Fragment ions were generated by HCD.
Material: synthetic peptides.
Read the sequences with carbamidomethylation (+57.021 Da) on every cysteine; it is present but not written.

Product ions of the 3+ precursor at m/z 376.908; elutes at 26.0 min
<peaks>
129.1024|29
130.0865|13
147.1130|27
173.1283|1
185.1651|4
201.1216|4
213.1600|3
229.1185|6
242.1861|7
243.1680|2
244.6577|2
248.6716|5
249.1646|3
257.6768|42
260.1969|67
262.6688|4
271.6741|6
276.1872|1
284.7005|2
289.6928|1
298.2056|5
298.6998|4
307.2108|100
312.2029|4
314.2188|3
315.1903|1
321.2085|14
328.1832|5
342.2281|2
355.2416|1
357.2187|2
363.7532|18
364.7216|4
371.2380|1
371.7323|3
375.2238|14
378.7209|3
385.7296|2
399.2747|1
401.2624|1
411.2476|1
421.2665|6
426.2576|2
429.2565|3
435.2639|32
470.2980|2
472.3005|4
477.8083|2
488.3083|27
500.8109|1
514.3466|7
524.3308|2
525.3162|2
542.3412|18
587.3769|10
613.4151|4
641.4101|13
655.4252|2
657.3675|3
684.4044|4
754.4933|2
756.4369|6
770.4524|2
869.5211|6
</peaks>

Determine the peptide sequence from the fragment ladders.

The precursor ion (m/z 376.908, charge 3+) has a neutral mass of 1127.702 Da.

y series, read from the C-terminus, starting from water plus a proton (19.018):
y1 147.1130: +128.0952 = K
y2 260.1969: +113.0839 = L/I
y3 375.2238: +115.0269 = D
y4 488.3083: +113.0845 = L/I
y5 587.3769: +99.0686 = V
Last y ion to MH+: 541.33 = a gap of unknown composition

The b ladder begins at 1.007 (a proton) and is read from the N-terminus:
b? 342.2281: +341.2208 = a gap of unknown composition
b? 429.2565: +87.0284 = S
b? 542.3412: +113.0847 = L/I
b? 641.4101: +99.0689 = V
b? 754.4933: +113.0832 = L/I
b? 869.5211: +115.0278 = D
Gap from the last b ion to MH+ - H2O: 241.18 = a gap, perhaps K + L/I

The steps fix {341.2208}SLVLDLK, where a mass stands for residues that they leave open. Leu and Ile weigh the same, so both are written L.

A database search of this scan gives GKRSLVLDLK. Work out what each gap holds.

GKR weighs 341.218, for the gap of 341.2208.
The peptide's calculated mass is 1127.703 Da.

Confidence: confident
Peak annotations: 129.1024: y1-H2O, 130.0865: y1-NH3, 147.1130: y1, 173.1283: internal SL-CO, 185.1651: internal LV-CO, 201.1216: internal SL, 213.1600: internal LV, 229.1185: internal LD, 242.1861: y2-H2O, 243.1680: y2-NH3, 244.6577: y4²⁺, 260.1969: y2, 262.6688: b5-H2O²⁺, 271.6741: b5²⁺, 312.2029: b6-H2O²⁺, 321.2085: b6²⁺, 342.2281: b3, 375.2238: y3, 401.2624: a4, 411.2476: b4-H2O, 426.2576: b8-H2O²⁺, 429.2565: b4, 435.2639: b8²⁺, 470.2980: y4-H2O, 472.3005: y8²⁺, 488.3083: y4, 514.3466: a5, 524.3308: b5-H2O, 525.3162: b5-NH3, 542.3412: b5, 587.3769: y5, 613.4151: a6, 641.4101: b6, 754.4933: b7, 869.5211: b8